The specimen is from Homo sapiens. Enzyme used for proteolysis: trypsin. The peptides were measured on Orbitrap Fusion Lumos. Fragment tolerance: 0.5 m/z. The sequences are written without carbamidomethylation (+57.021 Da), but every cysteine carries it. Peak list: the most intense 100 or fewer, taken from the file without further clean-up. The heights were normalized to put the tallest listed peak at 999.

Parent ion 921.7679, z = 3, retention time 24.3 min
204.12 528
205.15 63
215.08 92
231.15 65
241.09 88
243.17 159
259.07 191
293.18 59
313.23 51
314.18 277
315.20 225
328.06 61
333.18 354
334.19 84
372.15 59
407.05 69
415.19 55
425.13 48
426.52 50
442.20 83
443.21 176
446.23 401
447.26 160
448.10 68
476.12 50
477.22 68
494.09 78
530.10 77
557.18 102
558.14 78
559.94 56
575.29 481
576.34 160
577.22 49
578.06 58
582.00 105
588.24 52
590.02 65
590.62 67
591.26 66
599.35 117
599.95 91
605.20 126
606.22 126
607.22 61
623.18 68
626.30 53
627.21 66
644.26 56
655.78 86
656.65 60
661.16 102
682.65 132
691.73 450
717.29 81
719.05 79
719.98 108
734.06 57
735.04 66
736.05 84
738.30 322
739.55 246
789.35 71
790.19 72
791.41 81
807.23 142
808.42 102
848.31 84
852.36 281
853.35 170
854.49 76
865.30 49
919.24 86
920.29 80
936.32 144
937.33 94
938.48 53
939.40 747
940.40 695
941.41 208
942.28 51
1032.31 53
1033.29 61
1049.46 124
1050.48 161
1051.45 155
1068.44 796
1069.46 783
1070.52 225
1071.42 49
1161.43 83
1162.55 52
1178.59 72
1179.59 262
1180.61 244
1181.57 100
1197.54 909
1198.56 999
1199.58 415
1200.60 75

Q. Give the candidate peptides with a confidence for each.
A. LEESYDM[Oxidation]ESVLRNLGMTDAFELGK (confidence 90%); else LEESYDM[Oxidation]ESVLRNLGMTDAFLEGK (confidence 10%)

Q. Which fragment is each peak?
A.
204.12 → y2
446.23 → y4
1068.44 → y10
243.17 → b2
372.15 → b3
735.04 → b12^2
848.31 → b14^2
215.08 → a2
1050.48 → b18^2 or y10-18
447.26 → y4 isotope